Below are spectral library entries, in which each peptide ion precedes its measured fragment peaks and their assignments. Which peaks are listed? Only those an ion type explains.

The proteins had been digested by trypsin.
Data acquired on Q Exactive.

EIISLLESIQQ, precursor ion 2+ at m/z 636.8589
101.07;26 Q immonium
102.06;15 a1
129.07;19 y1-H2O
130.05;100 y1-NH3
147.08;77 y1
173.13;34 int IS-CO
183.11;19 int IS-H2O
199.07;7 int ES-H2O
199.18;9 int II-CO
201.12;62 int IS
215.14;99 a2
217.08;7 int ES
225.12;12 b2-H2O
227.18;11 int II
242.15;12 int IQ
243.13;78 b2
257.12;78 y2-H2O
258.11;61 y2-NH3
275.14;19 y2
296.20;27 int IIS-H2O
312.16;45 int LES-H2O
314.21;23 int IIS
329.18;7 int SIQ
330.17;25 int LES
338.21;16 b3-H2O
356.22;18 b3
371.19;4 y3-NH3
415.26;4 a4
425.24;75 b4-H2O
427.30;3 int IISL
443.25;34 b4
528.34;5 a5
538.33;26 b5-H2O
556.34;12 b5
651.41;2 b6-H2O
Confidence in the match: very high

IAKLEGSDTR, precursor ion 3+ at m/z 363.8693
102.06;2 E immonium
157.13;4 a2
158.09;4 y1-NH3
175.12;22 y1
200.14;18 int AK
215.14;2 int LE-CO
243.13;2 int LE
259.14;6 y2-NH3
276.17;100 y2
295.21;5 b3-H2O
313.22;6 b3
391.20;4 y3
535.25;26 y5
646.28;10 y6-H2O
664.29;37 y6
759.37;2 y7-H2O
777.37;54 y7
Confidence in the match: very high